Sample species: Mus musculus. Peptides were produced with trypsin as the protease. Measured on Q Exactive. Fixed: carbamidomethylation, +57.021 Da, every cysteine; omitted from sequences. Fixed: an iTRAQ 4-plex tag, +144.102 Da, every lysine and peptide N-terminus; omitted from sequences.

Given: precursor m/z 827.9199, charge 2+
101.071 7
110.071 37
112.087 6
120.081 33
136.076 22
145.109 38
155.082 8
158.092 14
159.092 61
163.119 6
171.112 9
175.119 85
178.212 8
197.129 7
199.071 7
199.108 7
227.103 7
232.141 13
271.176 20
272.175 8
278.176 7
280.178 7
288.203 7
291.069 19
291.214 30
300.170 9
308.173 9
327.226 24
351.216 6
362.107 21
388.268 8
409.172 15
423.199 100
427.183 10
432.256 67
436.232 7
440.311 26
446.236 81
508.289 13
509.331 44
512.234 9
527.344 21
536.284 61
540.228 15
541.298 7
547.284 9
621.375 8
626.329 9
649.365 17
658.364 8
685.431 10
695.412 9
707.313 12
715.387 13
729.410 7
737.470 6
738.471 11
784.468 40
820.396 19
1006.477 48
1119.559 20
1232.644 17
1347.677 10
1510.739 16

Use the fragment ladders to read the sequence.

Precursor (2+) at m/z 827.9199: neutral mass 1653.825 Da.

y ladder from the C-terminus, baseline water + proton = 19.018:
y1 175.119: +156.101 = R
y2 288.203: +113.084 = L/I
y4 432.256: +144.053 = a gap consistent with G + S
y5 547.284: +115.028 = D
y6 707.313: +160.029 = C(+57.02)
y7 820.396: +113.083 = L/I
y8 1006.477: +186.081 = W
y9 1119.559: +113.082 = L/I
y10 1232.644: +113.085 = L/I
y11 1347.677: +115.033 = D
Last y -> MH+ (whole peptide): 307.16 = Y with the terminal +144.10

b series from the N-terminal end, starting value H+ (1.007):
b1 308.173: +307.166 = Y with the terminal +144.10
b2 423.199: +115.026 = D
b3 536.284: +113.085 = L/I
b4 649.365: +113.081 = L/I

These steps get as far as YDLLWLCD[144.053]LR, leaving the gaps open. I and L are not distinguished.

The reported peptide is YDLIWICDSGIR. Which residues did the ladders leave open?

144.053 Da is SG, whose residues add up to 144.053.
Calculated mass 1653.831 Da; observed 1653.825 Da.

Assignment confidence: 99%
Explained peaks:
175.119: y1
288.203: y2
432.256: y4
547.284: y5
707.313: y6
820.396: y7
1006.477: y8
1119.559: y9
1232.644: y10
1347.677: y11
308.173: b1
423.199: b2
536.284: b3
649.365: b4
158.092: y1-NH3
271.176: y2-NH3
280.178: a1
508.289: a3
621.375: a4
171.112: int GI
272.175: int IW-CO
300.170: int IW
112.087: imm. R-NH3
136.076: imm. Y
159.092: imm. W
145.109: tag ion